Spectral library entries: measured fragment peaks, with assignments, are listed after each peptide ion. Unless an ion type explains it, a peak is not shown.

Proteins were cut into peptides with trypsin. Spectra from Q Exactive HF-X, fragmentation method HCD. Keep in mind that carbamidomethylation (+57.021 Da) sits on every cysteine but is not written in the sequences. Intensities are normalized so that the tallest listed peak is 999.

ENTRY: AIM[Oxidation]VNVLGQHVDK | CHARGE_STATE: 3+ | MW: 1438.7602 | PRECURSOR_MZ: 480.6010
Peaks
• 147.12 -> I=999 <y1>
• 157.14 -> I=938 <a2>
• 129.10 -> I=707 <y1-H2O>
• 262.14 -> I=695 <y2>
• 130.09 -> I=575 <y1-NH3>
• 110.07 -> I=400 <immonium H>
• 683.36 -> I=379 <y6>
• 796.44 -> I=348 <y7>
• 185.13 -> I=260 <b2>
• 332.17 -> I=232 <b3>
• 104.05 -> I=161 <immonium M>
Est. probability: 99%

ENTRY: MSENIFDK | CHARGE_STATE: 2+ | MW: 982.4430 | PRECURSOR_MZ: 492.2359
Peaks
• 104.05 -> I=999 <immonium M>
• 852.42 -> I=942 <y7>
• 409.21 -> I=439 <y3>
• 191.09 -> I=361 <a2>
• 636.34 -> I=284 <y5>
• 765.39 -> I=280 <y6>
• 147.12 -> I=229 <y1>
• 262.14 -> I=222 <y2>
• 129.10 -> I=214 <y1-H2O>
• 331.13 -> I=176 <int(SEN)>
• 219.08 -> I=170 <b2>
• 444.22 -> I=126 <int(SENI)>
• 522.30 -> I=120 <y4>
• 130.09 -> I=118 <y1-NH3>
• 120.08 -> I=105 <immonium F>
• 201.07 -> I=84 <b2-H2O>
• 747.38 -> I=67 <y6-H2O>
• 102.06 -> I=60 <immonium E>
• 244.10 -> I=60 <int(EN)>
• 357.18 -> I=58 <int(ENI)>
• 228.14 -> I=58 <int(NI)>
• 217.08 -> I=56 <int(SE)>
• 200.14 -> I=51 <int(NI-CO)>
• 330.12 -> I=46 <b3-H2O>
• 834.41 -> I=43 <y7-H2O>
• 189.09 -> I=41 <int(SE-CO)>
• 339.17 -> I=40 <int(ENI-H2O)>
• 619.32 -> I=37 <y5-NH3>
• 244.13 -> I=36 <y2-H2O>
• 490.24 -> I=34 <int(NIFD)>
• 199.07 -> I=30 <int(SE-H2O)>
• 417.71 -> I=29 <y7-H2O 2+>
• 391.20 -> I=28 <y3-H2O>
Est. probability: 99%

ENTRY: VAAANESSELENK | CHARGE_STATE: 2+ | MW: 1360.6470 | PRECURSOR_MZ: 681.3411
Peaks
• 171.12 -> I=999 <b2>
• 242.15 -> I=921 <b3>
• 806.40 -> I=649 <y7>
• 1049.49 -> I=642 <y9>
• 143.12 -> I=557 <a2>
• 1120.53 -> I=399 <y10>
• 1191.56 -> I=385 <y11>
• 935.45 -> I=309 <y8>
• 719.37 -> I=283 <y6>
• 261.16 -> I=277 <y2>
• 129.10 -> I=226 <y1-H2O>
• 503.28 -> I=188 <y4>
• 410.21 -> I=155 <b5-NH3>
• 390.20 -> I=153 <y3>
• 143.08 -> I=151 <int(AA)>
• 313.19 -> I=148 <b4>
• 285.20 -> I=128 <a4>
• 115.09 -> I=127 <int(AA-CO)>
• 147.11 -> I=118 <y1>
• 186.09 -> I=89 <int(AN)>
• 214.12 -> I=86 <int(AAA)>
• 632.33 -> I=84 <y5>
• 672.82 -> I=81 <prec-NH3 2+>
• 244.13 -> I=79 <y2-NH3>
• 1103.48 -> I=74 <y10-NH3>
• 917.42 -> I=71 <y8-H2O>
• 257.13 -> I=69 <int(AAN)>
• 1032.45 -> I=68 <y9-NH3>
• 372.19 -> I=62 <y3-H2O>
• 539.25 -> I=58 <b6-NH3>
Est. probability: 99%